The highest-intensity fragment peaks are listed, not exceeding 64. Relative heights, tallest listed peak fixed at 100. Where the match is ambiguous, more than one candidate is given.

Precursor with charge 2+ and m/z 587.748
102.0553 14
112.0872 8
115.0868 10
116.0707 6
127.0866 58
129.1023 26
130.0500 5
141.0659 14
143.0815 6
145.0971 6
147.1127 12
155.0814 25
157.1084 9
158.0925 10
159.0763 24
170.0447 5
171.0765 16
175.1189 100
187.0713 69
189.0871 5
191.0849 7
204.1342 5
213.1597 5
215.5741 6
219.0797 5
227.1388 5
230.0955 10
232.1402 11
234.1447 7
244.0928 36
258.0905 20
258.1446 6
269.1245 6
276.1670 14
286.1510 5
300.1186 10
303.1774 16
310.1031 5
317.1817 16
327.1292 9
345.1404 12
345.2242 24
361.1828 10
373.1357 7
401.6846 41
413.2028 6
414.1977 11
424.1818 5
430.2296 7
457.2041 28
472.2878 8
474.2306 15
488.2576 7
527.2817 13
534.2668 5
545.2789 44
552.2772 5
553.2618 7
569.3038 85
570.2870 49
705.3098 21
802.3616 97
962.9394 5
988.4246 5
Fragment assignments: imm(E) 102.0553; imm(R-NH3) 112.0872; internal AA-CO 115.0868; internal AA 143.0815; y1-H2O 157.1084; y1-NH3 158.0925; a2 159.0763; y1 175.1189; b2 187.0713; internal PC[Carbamidomethyl]-CO 230.0955; y2 232.1402; b3 244.0928; internal PC[Carbamidomethyl] 258.0905; y3-NH3 286.1510; y3 303.1774; a4 345.1404; b4 373.1357; y9++ 401.6846; y10-H2O++ 457.2041; y6 488.2576; y7 545.2789; y8 705.3098; y9 802.3616; y11 988.4246
Putative IDs:
* GEGEPC[Carbamidomethyl]GGGAAGR (0.99)
Mods: carbamidomethylation on C6
Formula: C44H71N17O19S
Calculated monoisotopic mass: 1173.4833 Da
Share of listed intensity explained: 53%
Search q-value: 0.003
Protein: Insulin-like growth factor-binding protein 7 (Igfbp7, Q61581)
Taxon: Mus musculus
Observed mass: 1173.481 Da
Order not shown by the fragments: G1-E2, G8-A10

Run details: Organisms in this study: Homo sapiens and Mus musculus. Tumors mechanically disrupted, decellularized by sequential buffer extraction (CNCS kit) to enrich insoluble ECM; reduced (DTT), alkylated, PNGaseF-deglycosylated, Lys-C/trypsin digested, desalted; label-free LC-MS/MS on Orbitrap. Conditions of this sample: strain: HEp3; material: tumor xenograft; health: head and neck squamous cell carcinoma; tumor state: proliferative; extract: decellularized ECM-enriched insoluble fraction. The digesting enzyme was trypsin. MS used: LTQ Orbitrap Velos.